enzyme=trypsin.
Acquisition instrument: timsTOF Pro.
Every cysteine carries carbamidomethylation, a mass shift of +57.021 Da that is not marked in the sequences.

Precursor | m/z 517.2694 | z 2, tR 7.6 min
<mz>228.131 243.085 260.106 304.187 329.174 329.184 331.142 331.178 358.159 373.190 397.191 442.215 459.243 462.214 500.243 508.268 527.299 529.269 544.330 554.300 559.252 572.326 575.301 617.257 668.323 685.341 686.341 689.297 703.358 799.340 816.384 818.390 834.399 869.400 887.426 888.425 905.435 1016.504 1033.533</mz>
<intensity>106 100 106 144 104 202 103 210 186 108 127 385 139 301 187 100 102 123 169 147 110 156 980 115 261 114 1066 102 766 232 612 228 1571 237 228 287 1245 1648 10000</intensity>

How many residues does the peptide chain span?
It contains 9 residues.

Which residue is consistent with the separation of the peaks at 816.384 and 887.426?
Between the peaks lies a gap of 71.042, matching alanine (A), for which the residue mass is 71.037.

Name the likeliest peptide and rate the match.
KAMQIDEAK
Confidence: confident, 99%
Competing matches: n/a

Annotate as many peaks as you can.
329.184 y3-H2O | 331.142 internal AMQ | 331.178 b3 | 358.159 internal IDE | 373.190 internal MQI | 462.214 y4 | 508.268 prec-H2O^2 | 572.326 b5 | 575.301 y5 | 703.358 y6 | 816.384 b7 | 834.399 y7 | 887.426 b8 | 905.435 y8 | 1033.533 prec

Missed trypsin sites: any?
Missed cleavage count: 1; located after K1.

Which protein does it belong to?
Trigger factor (tig, B2UQZ3), residues 286 to 294.

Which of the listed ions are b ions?
b3, b5, b7 and b8.

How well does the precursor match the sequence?
The theoretical value, m/z 517.2710, yields a relative error of -3.0 ppm.